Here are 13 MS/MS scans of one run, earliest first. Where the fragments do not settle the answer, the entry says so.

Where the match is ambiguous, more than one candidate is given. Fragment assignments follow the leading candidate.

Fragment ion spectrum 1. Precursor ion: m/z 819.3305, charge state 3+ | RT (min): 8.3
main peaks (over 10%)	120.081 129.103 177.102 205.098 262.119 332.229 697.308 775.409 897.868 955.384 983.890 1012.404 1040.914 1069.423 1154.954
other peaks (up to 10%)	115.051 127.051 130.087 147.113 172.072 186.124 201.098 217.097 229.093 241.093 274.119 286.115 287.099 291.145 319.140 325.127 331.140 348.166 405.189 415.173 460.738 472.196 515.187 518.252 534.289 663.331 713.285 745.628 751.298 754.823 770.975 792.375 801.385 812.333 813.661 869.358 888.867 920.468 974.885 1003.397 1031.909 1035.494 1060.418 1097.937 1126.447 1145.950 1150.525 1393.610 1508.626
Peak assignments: 120.081 = imm. F | 897.868 = y17²⁺ | 205.098 = b2 | 332.229 = y3 | 1012.404 = y20²⁺ | 129.103 = y1-H2O | 177.102 = a2 | 1069.423 = y22²⁺ | 1154.954 = y25²⁺ | 983.890 = y19²⁺ | 697.308 = y13²⁺ | 1040.914 = y21²⁺ | 955.384 = y18²⁺ | 262.119 = b3 | 792.375 = y7 | 147.113 = y1 | 1126.447 = y24²⁺ | 1097.937 = y23²⁺ | 1393.610 = y13 | 1035.494 = y9 | 920.468 = y8 | 229.093 = int. GGGG | 754.823 = y14²⁺ | 172.072 = int. GN | 869.358 = y16²⁺ | 534.289 = y5 | 186.124 = int. GK | 130.087 = y1-NH3 | 812.333 = y15²⁺ | 1145.950 = y25-H2O²⁺ | 115.051 = int. GG | 813.661 = prec-NH3³⁺ | 1150.525 = y10 | 888.867 = y17-H2O²⁺ | 663.331 = y6 | 319.140 = b4 | 1031.909 = y21-H2O²⁺ | 291.145 = a4 | 974.885 = y19-H2O²⁺ | 1508.626 = y14 | 1003.397 = y20-H2O²⁺ | 460.738 = y8²⁺ | 287.099 = int. DGN | 472.196 = b7-H2O | 415.173 = b6-H2O | 751.298 = y24³⁺ | 518.252 = y9²⁺ | 1060.418 = y22-H2O²⁺
Suggested sequence: FGGGGGGGDGNDDGGEDDKEESDGKK [almost certain]
PTMs: none
Chemical formula: C95H142N30O47
Theoretical neutral mass: 2454.9644 Da

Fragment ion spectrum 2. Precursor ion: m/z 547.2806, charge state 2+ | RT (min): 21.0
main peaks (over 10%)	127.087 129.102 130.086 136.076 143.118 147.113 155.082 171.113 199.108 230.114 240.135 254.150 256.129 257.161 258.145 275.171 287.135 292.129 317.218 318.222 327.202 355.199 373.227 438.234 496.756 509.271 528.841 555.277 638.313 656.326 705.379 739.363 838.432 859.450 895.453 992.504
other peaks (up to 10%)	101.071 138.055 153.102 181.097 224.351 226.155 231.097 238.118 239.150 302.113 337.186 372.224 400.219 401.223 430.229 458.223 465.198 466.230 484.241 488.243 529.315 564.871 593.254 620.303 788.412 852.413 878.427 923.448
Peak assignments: 895.453 = y8 | 496.756 = y9²⁺ | 739.363 = y6 | 171.113 = a2 | 129.102 = y1-H2O | 155.082 = int. PG | 147.113 = y1 | 199.108 = b2 | 256.129 = b3 | 638.313 = y5 | 136.076 = imm. Y | 838.432 = y7 | 258.145 = y2-NH3 | 438.234 = y3 | 509.271 = y4 | 254.150 = int. PGV | 130.086 = y1-NH3 | 327.202 = a4 | 275.171 = y2 | 355.199 = b4 | 257.161 = y2-H2O | 292.129 = int. YQ | 656.326 = b7 | 555.277 = int. PGVTEA | 992.504 = y9 | 127.087 = int. PG-CO | 337.186 = b4-H2O | 238.118 = b3-H2O | 878.427 = y8-NH3 | 181.097 = b2-H2O | 488.243 = y9-NH3²⁺ | 231.097 = int. TE | 101.071 = imm. Q | 465.198 = int. TEAY | 484.241 = int. PGVTE | 620.303 = y5-H2O
Suggested sequence: TPGVTEAYQK [almost certain]
PTMs: none
Chemical formula: C48H76N12O17
Theoretical neutral mass: 1092.5451 Da

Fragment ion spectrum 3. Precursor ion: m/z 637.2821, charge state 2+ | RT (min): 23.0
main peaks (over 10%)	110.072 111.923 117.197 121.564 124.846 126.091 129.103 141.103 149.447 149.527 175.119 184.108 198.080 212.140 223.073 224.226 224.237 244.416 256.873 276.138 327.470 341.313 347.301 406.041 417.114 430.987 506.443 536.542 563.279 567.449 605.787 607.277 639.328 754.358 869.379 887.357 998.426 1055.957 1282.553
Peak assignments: 998.426 = y8 | 212.140 = b2-CH4SO | 639.328 = y5 | 869.379 = y7 | 175.119 = y1 | 276.138 = b2 | 754.358 = y6
Suggested sequence: M(+15.99)KEDDAMVYR [almost certain]
PTMs: oxidation on M1
Chemical formula: C52H84N14O19S2
Theoretical neutral mass: 1272.5479 Da

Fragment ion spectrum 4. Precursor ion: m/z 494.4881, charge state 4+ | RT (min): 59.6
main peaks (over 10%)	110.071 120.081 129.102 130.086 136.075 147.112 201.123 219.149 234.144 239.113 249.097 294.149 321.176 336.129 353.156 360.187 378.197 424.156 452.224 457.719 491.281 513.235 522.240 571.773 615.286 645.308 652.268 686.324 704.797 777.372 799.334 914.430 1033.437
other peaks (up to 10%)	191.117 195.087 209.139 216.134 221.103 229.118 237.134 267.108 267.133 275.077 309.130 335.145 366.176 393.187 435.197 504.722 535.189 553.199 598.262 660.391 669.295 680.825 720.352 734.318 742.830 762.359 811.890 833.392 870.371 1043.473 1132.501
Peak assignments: 120.081 = imm. F | 378.197 = y4 | 136.075 = imm. Y | 110.071 = imm. H | 457.719 = y9²⁺ | 777.372 = y8 | 129.102 = y1-H2O | 234.144 = y2 | 571.773 = y11²⁺ | 353.156 = b3 | 147.112 = y1 | 452.224 = b4 | 513.235 = y10-H2O²⁺ | 914.430 = y9 | 645.308 = y12²⁺ | 424.156 = int. HGND | 201.123 = int. VE-CO | 615.286 = b5 | 686.324 = b6 | 130.086 = y1-NH3 | 321.176 = y3 | 522.240 = y10²⁺ | 491.281 = y5 | 360.187 = y4-H2O | 239.113 = int. TH | 249.097 = int. EH-H2O | 336.129 = b3-NH3 | 267.108 = int. EH | 335.145 = b3-H2O | 216.134 = y2-H2O | 669.295 = b6-NH3 | 1043.473 = y10 | 435.197 = b4-NH3 | 742.830 = b13²⁺ | 237.134 = int. HV | 221.103 = int. TH-H2O | 680.825 = y13²⁺ | 229.118 = int. VE | 762.359 = y14²⁺ | 209.139 = int. HV-CO | 720.352 = y7 | 195.087 = int. HG | 366.176 = int. VEH | 598.262 = b5-NH3 | 734.318 = b13-NH3²⁺ | 811.890 = y15²⁺ | 309.130 = int. HGN | 833.392 = b7
Suggested sequence: NTHVYAFVEHGNDLGSSK [almost certain]
PTMs: none
Chemical formula: C86H127N25O29
Theoretical neutral mass: 1973.9232 Da

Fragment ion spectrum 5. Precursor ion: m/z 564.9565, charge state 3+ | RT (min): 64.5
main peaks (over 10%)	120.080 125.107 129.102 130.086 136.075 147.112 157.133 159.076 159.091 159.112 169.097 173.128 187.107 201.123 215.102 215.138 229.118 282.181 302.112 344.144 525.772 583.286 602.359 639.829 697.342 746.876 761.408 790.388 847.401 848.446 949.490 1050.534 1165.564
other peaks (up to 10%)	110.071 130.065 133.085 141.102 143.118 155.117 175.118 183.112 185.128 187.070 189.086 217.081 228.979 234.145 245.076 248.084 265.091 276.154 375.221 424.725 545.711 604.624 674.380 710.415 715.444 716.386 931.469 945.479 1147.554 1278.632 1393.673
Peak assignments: 201.123 = b2 | 1165.564 = y10 | 173.128 = a2 | 697.342 = y12²⁺ | 848.446 = y7 | 949.490 = y8 | 1050.534 = y9 | 129.102 = y1-H2O | 147.112 = y1 | 159.112 = int. SV-CO | 790.388 = y14²⁺ | 639.829 = y11²⁺ | 746.876 = y13²⁺ | 229.118 = int. DI | 344.144 = int. DID | 525.772 = y9²⁺ | 130.086 = y1-NH3 | 761.408 = y6 | 583.286 = y10²⁺ | 187.107 = int. SV | 169.097 = int. SV-H2O | 215.102 = int. VD | 282.181 = b3-H2O | 276.154 = y2 | 183.112 = b2-H2O | 217.081 = int. DT | 1393.673 = y12 | 674.380 = y5 | 189.086 = int. TS | 1147.554 = y10-H2O | 424.725 = y7²⁺
Suggested sequence: LSVDIDTTSSERLEK [highly likely]
PTMs: none
Chemical formula: C70H121N19O29
Theoretical neutral mass: 1691.8578 Da

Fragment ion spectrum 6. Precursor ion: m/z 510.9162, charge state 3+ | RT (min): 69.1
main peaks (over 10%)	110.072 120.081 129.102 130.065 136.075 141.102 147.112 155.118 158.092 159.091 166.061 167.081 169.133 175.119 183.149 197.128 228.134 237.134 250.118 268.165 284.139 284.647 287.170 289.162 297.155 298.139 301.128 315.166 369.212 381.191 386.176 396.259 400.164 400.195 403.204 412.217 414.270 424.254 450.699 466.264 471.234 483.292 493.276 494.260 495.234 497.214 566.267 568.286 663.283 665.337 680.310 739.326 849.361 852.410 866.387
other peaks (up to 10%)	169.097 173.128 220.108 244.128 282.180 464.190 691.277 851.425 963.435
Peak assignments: 471.234 = b4 | 680.310 = y6 | 566.267 = y5 | 136.075 = imm. Y | 568.286 = b5 | 159.091 = imm. W | 403.204 = y4 | 237.134 = b2 | 663.283 = y6-NH3 | 400.195 = b3 | 175.119 = y1 | 284.647 = b5²⁺ | 289.162 = y3 | 110.072 = imm. H | 849.361 = y7-NH3 | 866.387 = y7 | 158.092 = y1-NH3 | 665.337 = b6 | 141.102 = int. AP-CO | 495.234 = int. PPWN | 301.128 = int. HY | 381.191 = int. PPW | 386.176 = y4-NH3 | 284.139 = int. PW | 464.190 = int. WNY | 169.097 = int. AP | 851.425 = b7 | 963.435 = y8
Suggested sequence: VHYAPPWNYNGGR [highly likely]
PTMs: none
Chemical formula: C71H95N21O18
Theoretical neutral mass: 1529.7164 Da
Source protein: (thale cress) hypothetical protein (At3g60810, A0A384LPW6)

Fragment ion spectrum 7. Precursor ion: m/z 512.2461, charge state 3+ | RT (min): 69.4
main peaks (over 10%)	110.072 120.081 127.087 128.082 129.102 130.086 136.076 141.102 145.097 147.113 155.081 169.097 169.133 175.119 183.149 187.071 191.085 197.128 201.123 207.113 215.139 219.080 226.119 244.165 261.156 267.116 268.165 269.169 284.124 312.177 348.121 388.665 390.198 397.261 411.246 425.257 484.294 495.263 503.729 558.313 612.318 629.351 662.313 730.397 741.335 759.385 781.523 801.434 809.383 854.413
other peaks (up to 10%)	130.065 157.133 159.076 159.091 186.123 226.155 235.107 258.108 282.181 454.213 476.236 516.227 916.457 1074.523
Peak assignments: 120.081 = imm. F | 629.351 = y5 | 558.313 = y4 | 175.119 = y1 | 219.080 = b2 | 730.397 = y6 | 741.335 = b8-CH4SO | 612.318 = y5-NH3 | 348.121 = b3 | 411.246 = y3 | 191.085 = a2 | 312.177 = y2 | 110.072 = imm. H | 284.124 = b3-CH4SO | 155.081 = b2-CH4SO | 801.434 = y7 | 1074.523 = y10 | 916.457 = y8
Suggested sequence: M(+15.99)AEIASDATAFVHR [almost certain]
PTMs: oxidation on M1
Chemical formula: C65H103N19O22S
Theoretical neutral mass: 1533.7246 Da

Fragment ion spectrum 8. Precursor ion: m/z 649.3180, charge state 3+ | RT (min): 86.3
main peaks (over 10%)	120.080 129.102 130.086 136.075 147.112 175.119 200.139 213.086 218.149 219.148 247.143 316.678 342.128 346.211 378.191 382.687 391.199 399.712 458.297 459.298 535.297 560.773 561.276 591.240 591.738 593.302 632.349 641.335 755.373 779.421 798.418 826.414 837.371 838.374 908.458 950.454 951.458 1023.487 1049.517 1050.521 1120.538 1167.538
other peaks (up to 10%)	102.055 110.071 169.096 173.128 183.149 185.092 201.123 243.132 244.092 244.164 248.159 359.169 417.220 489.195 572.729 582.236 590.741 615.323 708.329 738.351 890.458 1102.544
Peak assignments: 632.349 = y5 | 120.080 = imm. F | 1120.538 = y9 | 798.418 = a7 | 826.414 = b7 | 908.458 = y7 | 755.373 = b6 | 213.086 = int. PD | 342.128 = int. PDE | 1023.487 = y8 | 779.421 = y6 | 175.119 = y1 | 1167.538 = b10 | 378.191 = b6²⁺ | 535.297 = y4 | 561.276 = y9²⁺ 13C | 316.678 = y5²⁺ | 560.773 = y9²⁺ | 641.335 = b5 | 185.092 = int. PD-CO | 738.351 = b6-NH3 | 615.323 = y5-NH3 | 102.055 = imm. E | 244.092 = int. EN | 489.195 = int. PDEF | 359.169 = int. FPN | 169.096 = int. AP
Suggested sequence: IQRENNAPDEFPNFVR [highly likely]
PTMs: none
Chemical formula: C85H128N26O27
Theoretical neutral mass: 1944.9442 Da
Apparently also in the isolation window: FVVLEDTPYGR, 2+, precursor 648.33. Ions: 247.143 = b2 | 346.211 = b3 | 459.298 = b4 | 593.302 = y5 | 708.329 = y6 | 837.371 = y7 | 950.454 = y8 | 1049.517 = y9

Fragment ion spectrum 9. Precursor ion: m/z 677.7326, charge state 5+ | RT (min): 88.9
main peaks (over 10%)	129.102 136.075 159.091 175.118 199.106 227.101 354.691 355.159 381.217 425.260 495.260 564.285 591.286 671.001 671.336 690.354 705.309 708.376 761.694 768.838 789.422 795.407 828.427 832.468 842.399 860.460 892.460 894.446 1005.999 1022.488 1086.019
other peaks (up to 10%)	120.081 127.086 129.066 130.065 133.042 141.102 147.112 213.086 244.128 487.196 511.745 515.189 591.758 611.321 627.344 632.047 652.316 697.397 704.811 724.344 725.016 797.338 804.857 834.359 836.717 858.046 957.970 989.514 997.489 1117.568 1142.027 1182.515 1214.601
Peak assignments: 860.460 = b8 | 892.460 = y8 | 708.376 = y6 | 690.354 = b6 | 789.422 = b7 | 1005.999 = y19²⁺ | 495.260 = y9²⁺ | 227.101 = int. PE | 355.159 = int. PEQ | 671.336 = y19³⁺ 13C | 354.691 = y6²⁺ | 832.468 = a8 | 425.260 = y3 | 591.286 = b5 | 795.407 = y7 | 671.001 = y19³⁺ | 199.106 = int. PE-CO | 842.399 = y23³⁺ | 136.075 = imm. Y | 1086.019 = y20²⁺ | 175.118 = y1 | 828.427 = y16²⁺ | 515.189 = int. PEQC(+57.02) | 1214.601 = b11 | 611.321 = y5 | 133.042 = imm. C(cam) | 724.344 = y20³⁺ | 989.514 = y9 | 1117.568 = y11 | 997.489 = y19-NH3²⁺ | 129.066 = int. AG | 213.086 = int. PD
Suggested sequence: YGRVDVVAPEQC(+57.02)PEEGRLPDAGPPSPADHLR [almost certain]
PTMs: carbamidomethylation on C12
Chemical formula: C145H226N44O48S
Theoretical neutral mass: 3383.6317 Da

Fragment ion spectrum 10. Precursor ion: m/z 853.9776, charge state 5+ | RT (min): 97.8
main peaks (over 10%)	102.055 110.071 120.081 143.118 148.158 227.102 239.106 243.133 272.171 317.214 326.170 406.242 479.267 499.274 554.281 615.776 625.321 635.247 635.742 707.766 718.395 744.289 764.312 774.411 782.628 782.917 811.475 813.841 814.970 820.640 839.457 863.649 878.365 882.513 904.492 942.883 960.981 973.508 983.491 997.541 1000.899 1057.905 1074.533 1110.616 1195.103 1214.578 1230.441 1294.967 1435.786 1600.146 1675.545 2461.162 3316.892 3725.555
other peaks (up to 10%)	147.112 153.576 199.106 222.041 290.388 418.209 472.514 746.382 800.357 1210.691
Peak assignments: 718.395 = y14²⁺ | 811.475 = y8 | 813.841 = b14²⁺ | 997.541 = y10 | 479.267 = y14³⁺ | 227.102 = int. EP | 764.312 = b13²⁺ | 326.170 = int. PEV | 882.513 = y9 | 820.640 = b21³⁺ | 878.365 = b15²⁺ | 1110.616 = y11 | 406.242 = y8²⁺ | 1230.441 = b21²⁺ | 110.071 = imm. H | 554.281 = int. PEVID | 782.917 = y15²⁺ | 102.055 = imm. E | 499.274 = y10²⁺ | 863.649 = b22³⁺ | 1294.967 = b22²⁺ | 839.457 = y16²⁺ | 707.766 = b12²⁺ | 774.411 = y15-NH3²⁺ | 942.883 = b16²⁺ | 272.171 = y2 | 1435.786 = y14 | 1057.905 = b18²⁺ | 243.133 = int. EL | 3725.555 = y33-NH3 | 635.247 = b6-H2O | 625.321 = int. PEVIDA | 199.106 = int. EP-CO
Suggested sequence: HGQSNEHEQDHDLVEEDDDDDELEPEVIDAPGVTGKPR [highly likely]
PTMs: none
Chemical formula: C175H265N51O74
Theoretical neutral mass: 4264.8541 Da

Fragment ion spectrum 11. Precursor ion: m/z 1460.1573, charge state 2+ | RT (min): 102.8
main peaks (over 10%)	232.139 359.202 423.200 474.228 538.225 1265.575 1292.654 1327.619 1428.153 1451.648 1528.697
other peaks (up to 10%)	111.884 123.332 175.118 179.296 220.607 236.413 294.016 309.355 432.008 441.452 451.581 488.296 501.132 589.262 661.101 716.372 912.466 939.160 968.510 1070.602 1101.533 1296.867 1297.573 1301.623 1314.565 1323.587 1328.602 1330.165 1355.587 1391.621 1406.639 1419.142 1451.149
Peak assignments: 1428.153 = prec-CH4SO²⁺ | 1265.575 = y23-CH4SO²⁺ | 359.202 = y3-CH4SO | 538.225 = y4 | 423.200 = y3 | 474.228 = y4-CH4SO | 1327.619 = y11-CH4SO | 1451.648 = prec-NH3²⁺ | 1528.697 = b15 | 1297.573 = y23²⁺ | 1101.533 = b10 | 175.118 = y1 | 1451.149 = prec-H2O²⁺ | 716.372 = b6 | 1391.621 = y11
Suggested sequence: LPDSFRPSSNPGTGDFEVTYVDDTM(+15.99)R [highly likely]
PTMs: oxidation on M25
Chemical formula: C125H187N33O46S
Theoretical neutral mass: 2918.3029 Da

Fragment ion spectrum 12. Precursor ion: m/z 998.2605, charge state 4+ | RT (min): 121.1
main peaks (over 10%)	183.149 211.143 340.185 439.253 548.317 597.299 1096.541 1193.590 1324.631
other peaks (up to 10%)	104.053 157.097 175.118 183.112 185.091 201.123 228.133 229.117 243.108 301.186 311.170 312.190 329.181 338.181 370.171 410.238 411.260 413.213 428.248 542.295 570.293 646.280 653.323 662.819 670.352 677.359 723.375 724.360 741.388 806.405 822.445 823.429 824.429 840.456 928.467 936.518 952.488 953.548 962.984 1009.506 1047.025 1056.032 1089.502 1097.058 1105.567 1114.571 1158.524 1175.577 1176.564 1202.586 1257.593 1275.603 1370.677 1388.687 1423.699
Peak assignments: 1193.590 = y10 | 340.185 = int. PLE | 597.299 = y10²⁺ | 211.143 = int. PL | 548.317 = y4 | 439.253 = int. VPLE | 183.149 = int. PL-CO | 1324.631 = y11 | 1096.541 = y9 | 824.429 = y6 | 1009.506 = y8 | 1056.032 = b21-H2O²⁺ | 823.429 = b8-NH3 | 662.819 = y11²⁺ | 329.181 = b3 | 840.456 = b8 | 677.359 = y5 | 311.170 = b3-H2O | 228.133 = b2 | 175.118 = y1 | 410.238 = b4-H2O | 1423.699 = y12 | 724.360 = b7-NH3 | 370.171 = int. PSGQ | 1176.564 = y10-NH3 | 301.186 = a3 | 570.293 = int. PLEVM | 1105.567 = b22-H2O²⁺ | 936.518 = b9-NH3 | 646.280 = int. PSGQFE | 741.388 = b7 | 952.488 = y7 | 413.213 = int. VNQA | 1175.577 = y10-H2O | 185.091 = int. PS | 928.467 = b18²⁺ | 183.112 = int. TV-H2O | 542.295 = b5 | 104.053 = imm. M | 822.445 = b8-H2O | 670.352 = b6 | 428.248 = b4 | 157.097 = int. PS-CO | 229.117 = int. VE | 962.984 = b19-H2O²⁺ | 723.375 = b7-H2O | 1114.571 = b22²⁺ | 243.108 = int. NQ | 653.323 = b6-NH3 | 338.181 = y2 | 201.123 = int. TV
Suggested sequence: LNTVNQAVITEDGSGKVESVSVPLEVMPSGQFEPLYR [almost certain]
PTMs: none
Chemical formula: C175H281N45O59S
Theoretical neutral mass: 3989.0092 Da

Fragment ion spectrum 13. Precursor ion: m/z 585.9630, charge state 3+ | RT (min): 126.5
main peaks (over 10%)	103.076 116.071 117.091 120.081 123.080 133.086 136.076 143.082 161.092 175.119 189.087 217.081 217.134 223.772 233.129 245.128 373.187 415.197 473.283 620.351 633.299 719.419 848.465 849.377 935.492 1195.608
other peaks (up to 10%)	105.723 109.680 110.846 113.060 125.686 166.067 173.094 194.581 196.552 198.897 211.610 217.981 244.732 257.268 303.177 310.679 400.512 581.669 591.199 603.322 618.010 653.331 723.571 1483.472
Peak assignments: 620.351 = y5 | 120.081 = imm. F | 473.283 = y4 | 373.187 = int. PFQ | 935.492 = y8 | 1195.608 = y10 | 719.419 = y6 | 136.076 = imm. Y | 245.128 = int. PF | 161.092 = a2 | 217.134 = int. PF-CO | 189.087 = b2 | 848.465 = y7 | 217.081 = int. SE | 175.119 = y1 | 633.299 = int. PFQPY | 415.197 = b4-H2O | 303.177 = y2 | 603.322 = y5-NH3 | 653.331 = y11-H2O²⁺ | 310.679 = y5²⁺
Suggested sequence: STPFQPYSEVFGIQR [about even]; or STPFQPYSEVFGLQR [about even]
These differ only by I and L, which have the same mass.

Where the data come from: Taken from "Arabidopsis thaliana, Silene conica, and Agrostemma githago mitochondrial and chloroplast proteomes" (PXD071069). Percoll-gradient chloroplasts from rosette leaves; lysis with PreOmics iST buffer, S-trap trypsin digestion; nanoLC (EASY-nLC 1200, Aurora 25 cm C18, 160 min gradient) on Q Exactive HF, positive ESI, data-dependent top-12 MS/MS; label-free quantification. Conditions of this sample: organism: Arabidopsis thaliana; strain: Col-0; material: purified chloroplasts from rosette leaves; time: about 9 weeks after sowing; medium: potting mix, short day (10 h light); extract: PreOmics iST lysis, S-trap tryptic digest. Proteolysis was carried out with trypsin. Data were collected with HCD fragmentation on Q Exactive HF.